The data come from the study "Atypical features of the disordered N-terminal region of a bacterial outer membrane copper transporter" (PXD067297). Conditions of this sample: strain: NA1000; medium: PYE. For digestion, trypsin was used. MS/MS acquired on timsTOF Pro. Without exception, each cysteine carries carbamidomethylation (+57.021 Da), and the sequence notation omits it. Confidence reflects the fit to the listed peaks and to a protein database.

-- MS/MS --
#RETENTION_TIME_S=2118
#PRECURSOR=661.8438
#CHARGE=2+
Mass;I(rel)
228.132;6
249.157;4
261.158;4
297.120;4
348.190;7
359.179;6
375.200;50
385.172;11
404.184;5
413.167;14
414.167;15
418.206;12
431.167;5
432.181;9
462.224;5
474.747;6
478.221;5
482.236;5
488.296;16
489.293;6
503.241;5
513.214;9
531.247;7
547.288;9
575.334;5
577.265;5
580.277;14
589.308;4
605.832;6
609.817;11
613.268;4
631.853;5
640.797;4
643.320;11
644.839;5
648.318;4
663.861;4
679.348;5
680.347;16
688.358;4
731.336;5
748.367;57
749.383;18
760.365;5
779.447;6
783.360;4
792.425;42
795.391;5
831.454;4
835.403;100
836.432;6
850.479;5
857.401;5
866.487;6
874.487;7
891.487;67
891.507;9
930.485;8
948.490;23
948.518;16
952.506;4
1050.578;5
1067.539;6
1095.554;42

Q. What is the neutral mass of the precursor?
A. Evaluating 2 × (m/z − 1.00728) gives 1321.673 Da.

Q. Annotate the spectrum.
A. 580.277 y4, 748.367 y6 +PA, 835.403 y7 +S, 418.206 y7 2+, 948.490 y8 +L, 474.747 y8 2+, 1095.554 y9 +F, 228.132 b2 +NL, 375.200 b3 +F, 488.296 b4 +L, 731.336 y6-NH3, 930.485 y8-H2O, 261.158 internal LF, 348.190 internal FLS

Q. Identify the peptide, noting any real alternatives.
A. NLFLSPAQNYR
ID confidence: very high

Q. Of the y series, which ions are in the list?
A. y4, y6, y7, y8 and y9.

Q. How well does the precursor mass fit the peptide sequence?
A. The calculated m/z is 661.8462, so the error is -3.7 ppm.

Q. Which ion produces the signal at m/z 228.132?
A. Peak m/z 228.132 -> b2: the first 2 residues (NL), charge 1+.